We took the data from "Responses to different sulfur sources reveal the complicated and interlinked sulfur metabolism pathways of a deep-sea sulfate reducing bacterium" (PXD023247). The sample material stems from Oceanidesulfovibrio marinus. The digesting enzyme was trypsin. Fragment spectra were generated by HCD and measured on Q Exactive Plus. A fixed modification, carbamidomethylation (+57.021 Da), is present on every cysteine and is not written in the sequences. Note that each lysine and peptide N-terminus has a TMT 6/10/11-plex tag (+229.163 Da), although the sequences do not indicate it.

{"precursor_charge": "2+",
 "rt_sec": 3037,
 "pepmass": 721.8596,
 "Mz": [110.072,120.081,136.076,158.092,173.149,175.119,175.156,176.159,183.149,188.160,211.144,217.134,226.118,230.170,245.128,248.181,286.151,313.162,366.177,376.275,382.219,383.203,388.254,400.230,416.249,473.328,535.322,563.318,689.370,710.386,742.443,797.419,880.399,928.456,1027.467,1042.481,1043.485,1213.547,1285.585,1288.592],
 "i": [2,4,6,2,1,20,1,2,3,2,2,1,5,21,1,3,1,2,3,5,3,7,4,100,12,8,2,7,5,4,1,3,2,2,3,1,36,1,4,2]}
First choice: WFFSMDPQR [99%]
Chemical formula: C65[13C]4H96N15[15N]O16S | Theoretical neutral mass: 1441.7015 Da | Error: +2.1 ppm | Share of listed intensity explained: 81% | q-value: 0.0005 | Organism: Oceanidesulfovibrio marinus
Fragment annotation: 120.08 is immonium F, 158.09 is y1-17, 175.12 is y1, 226.12 is PQ internal, 230.17 is tag ion, 286.15 is y2-17, 382.22 is y3-18, 383.20 is y3-17, 388.25 is a1, 400.23 is y3, 416.25 is b1, 535.32 is a2, 563.32 is b2, 710.39 is b3, 797.42 is b4, 880.40 is y7, 928.46 is b5, 1027.47 is y8, 1043.49 is b6